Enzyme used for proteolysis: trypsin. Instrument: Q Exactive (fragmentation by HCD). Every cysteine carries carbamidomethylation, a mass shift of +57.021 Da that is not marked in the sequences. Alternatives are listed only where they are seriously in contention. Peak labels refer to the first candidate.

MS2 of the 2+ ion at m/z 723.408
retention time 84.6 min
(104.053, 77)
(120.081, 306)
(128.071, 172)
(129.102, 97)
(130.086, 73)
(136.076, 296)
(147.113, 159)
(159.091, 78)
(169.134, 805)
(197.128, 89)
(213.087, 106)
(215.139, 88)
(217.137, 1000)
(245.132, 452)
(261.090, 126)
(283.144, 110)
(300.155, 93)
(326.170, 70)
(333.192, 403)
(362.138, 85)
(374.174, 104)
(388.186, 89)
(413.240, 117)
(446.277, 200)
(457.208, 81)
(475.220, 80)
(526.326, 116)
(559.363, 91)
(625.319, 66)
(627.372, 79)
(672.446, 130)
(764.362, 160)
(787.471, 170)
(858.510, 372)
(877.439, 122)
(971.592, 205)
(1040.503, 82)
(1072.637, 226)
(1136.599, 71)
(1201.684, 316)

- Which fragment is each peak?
  104.053 M immonium, 129.102 y1-H2O, 130.086 y1-NH3, 147.113 y1, 159.091 W immonium, 197.128 internal TL-H2O, 215.139 internal TL, 217.137 a2, 245.132 b2, 261.090 internal ME, 300.155 internal LAD, 333.192 y2, 362.138 internal MET, 374.174 b3, 413.240 internal LADL, 446.277 y3, 457.208 b4-H2O, 475.220 b4, 559.363 y4, 672.446 y5, 787.471 y6, 858.510 y7, 971.592 y8, 1072.637 y9, 1201.684 y10

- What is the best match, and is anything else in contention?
  1. LMETLADLLIWK [99%]

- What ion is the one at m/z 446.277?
  Ion: y3. m/z: 446.277. Corresponds to the last 3 residues (IWK), charge 1+.

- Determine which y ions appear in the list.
  y1, y2, y3, y4, y5, y6, y7, y8, y9 and y10.

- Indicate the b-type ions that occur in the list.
  b2, b3 and b4.

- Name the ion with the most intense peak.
  The peak at m/z 217.137 comes from a2, that is, the first 2 residues (LM), charge 1+, minus CO.